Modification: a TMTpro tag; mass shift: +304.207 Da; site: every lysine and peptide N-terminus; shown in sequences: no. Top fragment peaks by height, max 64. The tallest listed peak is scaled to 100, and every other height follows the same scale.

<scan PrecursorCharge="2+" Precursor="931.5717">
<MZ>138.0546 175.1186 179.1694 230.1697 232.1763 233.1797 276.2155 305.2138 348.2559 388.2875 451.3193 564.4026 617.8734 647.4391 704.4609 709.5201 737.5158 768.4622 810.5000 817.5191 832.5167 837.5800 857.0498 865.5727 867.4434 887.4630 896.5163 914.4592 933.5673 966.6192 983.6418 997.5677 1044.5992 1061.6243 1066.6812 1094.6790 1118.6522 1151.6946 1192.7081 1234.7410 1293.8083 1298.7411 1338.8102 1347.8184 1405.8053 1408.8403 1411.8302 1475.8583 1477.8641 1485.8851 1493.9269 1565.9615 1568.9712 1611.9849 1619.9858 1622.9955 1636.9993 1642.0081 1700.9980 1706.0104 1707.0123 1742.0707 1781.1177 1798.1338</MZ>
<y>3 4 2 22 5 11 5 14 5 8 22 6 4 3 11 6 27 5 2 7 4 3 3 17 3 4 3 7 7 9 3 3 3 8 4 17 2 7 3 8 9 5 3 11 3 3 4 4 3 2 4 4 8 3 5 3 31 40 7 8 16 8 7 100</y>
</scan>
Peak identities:
451.32  y1
564.40  y2
768.46  y4
896.52  y5
997.57  y6
737.52  b1
865.57  b2
966.62  b3
1094.68  b4
1151.69  b5
1298.74  b6
1411.83  b7
647.44  y3-CH4SO
704.46  y4-CH4SO
832.52  y5-CH4SO
933.57  y6-CH4SO
1061.62  y7-CH4SO
1234.74  b6-CH4SO
1347.82  b7-CH4SO
709.52  a1
837.58  a2
1066.68  a4
305.21  whole tag
Call: KQTQGM[+15.9949]IK [99%]
Modifications: oxidation on M6
Theoretical neutral mass: 1861.1277 Da
Mass error: +0.6 ppm
Matched intensity: 35%
Backbone bonds with an ion: 7 of 7
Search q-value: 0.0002
Protein match: Serine protease inhibitor A3N (Serpina3n, Q91WP6)
Neutral mass: 1861.129 Da

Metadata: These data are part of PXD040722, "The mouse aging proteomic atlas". Organism: Mus musculus. The sample was digested using trypsin. The instrument in this experiment was Orbitrap Fusion Lumos.